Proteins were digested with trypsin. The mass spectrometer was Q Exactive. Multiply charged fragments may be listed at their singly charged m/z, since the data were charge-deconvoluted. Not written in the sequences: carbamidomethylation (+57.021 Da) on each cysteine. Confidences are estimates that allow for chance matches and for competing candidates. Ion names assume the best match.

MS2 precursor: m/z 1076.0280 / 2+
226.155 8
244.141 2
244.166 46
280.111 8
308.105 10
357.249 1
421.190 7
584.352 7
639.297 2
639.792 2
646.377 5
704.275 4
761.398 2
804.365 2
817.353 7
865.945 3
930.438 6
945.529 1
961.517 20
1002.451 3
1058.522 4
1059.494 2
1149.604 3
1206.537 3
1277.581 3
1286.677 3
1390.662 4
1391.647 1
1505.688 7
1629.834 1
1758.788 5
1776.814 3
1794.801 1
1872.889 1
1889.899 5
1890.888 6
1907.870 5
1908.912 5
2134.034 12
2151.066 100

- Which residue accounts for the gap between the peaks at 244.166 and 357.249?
  The residue mass of leucine or isoleucine (L/I) is 113.084, which matches the gap of 113.083.

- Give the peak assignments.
    244.166 y2 +PK
  357.249 y3 +I
  646.377 y6 +TTS
  761.398 y7 +D
  945.529 y9 +AI
  1149.604 y11 +GF
  1286.677 y12 +H
  1629.834 y15 +TQN
  865.945 y16(2+) +T
  308.105 b2 +CF
  421.190 b3 +I
  1002.451 b8
  1206.537 b10 +GF
  1277.581 b11 +A
  639.297 b11(2+)
  1390.662 b12 +I
  1505.688 b13 +D
  1794.801 b16 +TTS
  1907.870 b17 +I
  226.155 y2-18
  1776.814 b16-18
  1889.899 b17-18
  1890.888 b17-17
  280.111 a2
  2151.066 prec

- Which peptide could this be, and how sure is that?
  CFITTQNHGFAIDTTSIPK, probability 0.99

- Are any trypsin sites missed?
  None present.